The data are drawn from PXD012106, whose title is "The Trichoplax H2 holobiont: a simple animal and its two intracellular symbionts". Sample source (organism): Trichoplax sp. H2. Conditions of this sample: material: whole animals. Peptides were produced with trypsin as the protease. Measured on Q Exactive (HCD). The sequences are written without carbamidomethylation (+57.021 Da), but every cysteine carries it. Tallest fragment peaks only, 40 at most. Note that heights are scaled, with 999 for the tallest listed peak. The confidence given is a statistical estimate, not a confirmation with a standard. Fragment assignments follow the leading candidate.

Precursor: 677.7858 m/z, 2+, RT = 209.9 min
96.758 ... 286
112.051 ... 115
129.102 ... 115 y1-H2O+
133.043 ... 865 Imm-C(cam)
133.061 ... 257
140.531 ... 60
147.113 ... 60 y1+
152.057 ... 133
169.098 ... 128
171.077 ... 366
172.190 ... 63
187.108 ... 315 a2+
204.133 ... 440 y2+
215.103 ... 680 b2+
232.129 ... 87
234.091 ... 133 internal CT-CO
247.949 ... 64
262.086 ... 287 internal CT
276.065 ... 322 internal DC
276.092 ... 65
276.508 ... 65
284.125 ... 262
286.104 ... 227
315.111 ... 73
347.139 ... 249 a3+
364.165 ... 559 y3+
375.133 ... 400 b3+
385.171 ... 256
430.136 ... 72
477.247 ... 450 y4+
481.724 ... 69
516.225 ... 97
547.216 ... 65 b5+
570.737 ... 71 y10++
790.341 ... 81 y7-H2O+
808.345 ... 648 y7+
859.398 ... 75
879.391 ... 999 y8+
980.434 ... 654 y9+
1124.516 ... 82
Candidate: VDCTAESDLCGK (99%)
Modifications: only the fixed ones
Calculated mass: 1353.5541 Da
Matched intensity: 72%
Cleavages seen: 8 of 11
Protein: Protein disulfide-isomerase (TRIADDRAFT_63251, B3RSE4)
Observed mass: 1353.557 Da
Stretches of unproven order: V1-D2, E6-D8